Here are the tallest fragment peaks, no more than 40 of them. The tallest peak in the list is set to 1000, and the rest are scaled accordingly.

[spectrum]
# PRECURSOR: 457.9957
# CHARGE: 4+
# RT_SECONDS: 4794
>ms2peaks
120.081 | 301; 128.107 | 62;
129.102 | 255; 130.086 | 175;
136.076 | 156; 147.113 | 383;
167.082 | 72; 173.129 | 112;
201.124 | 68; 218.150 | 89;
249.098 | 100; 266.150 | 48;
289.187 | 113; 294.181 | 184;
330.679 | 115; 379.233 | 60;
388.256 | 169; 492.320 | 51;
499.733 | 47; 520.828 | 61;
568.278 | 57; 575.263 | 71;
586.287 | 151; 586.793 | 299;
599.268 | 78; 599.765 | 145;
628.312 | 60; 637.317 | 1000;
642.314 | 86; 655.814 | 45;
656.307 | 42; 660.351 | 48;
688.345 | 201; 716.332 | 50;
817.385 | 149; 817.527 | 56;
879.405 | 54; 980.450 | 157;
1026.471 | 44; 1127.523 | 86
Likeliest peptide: QHFMDSRIPCLIVAAK, 90%
Formula: C81H133N23O21S2; Error: +2.7 ppm; Intensity explained: 37%; Backbone bonds with an ion: 4 of 15; Protein match: Mitochondrial Rho GTPase 1 (Rhot1, Q8BG51); Protein positions: 526-541; Species: Mus musculus; Measured neutral mass: 1827.954 Da; Residues the ladder does not order: Q1-I12
Peak assignments:
y1 +K 147.113
y2 +A 218.150
y3 +A 289.187
y4 +V 388.256
y1-H2O 129.102
y1-NH3 130.086
y2-NH3 201.124
b2-NH3 249.098
b8-NH3(2+) 499.733
b10-H2O(2+) 599.268
b10-NH3(2+) 599.765
b11-H2O(2+) 655.814
b11-NH3(2+) 656.307
F immonium 120.081

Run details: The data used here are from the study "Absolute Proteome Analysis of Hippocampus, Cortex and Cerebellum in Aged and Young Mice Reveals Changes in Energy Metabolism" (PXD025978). In terms of species, the sample is from Mus musculus. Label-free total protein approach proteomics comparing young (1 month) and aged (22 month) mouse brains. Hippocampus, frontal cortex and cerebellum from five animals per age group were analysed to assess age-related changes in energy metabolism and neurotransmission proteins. Sample details: strain: C57BL/10J; extract: SDS lysate, MED FASP LysC and trypsin digest. Protease used: trypsin. Precursors were fragmented using HCD; instrument: Q Exactive HF.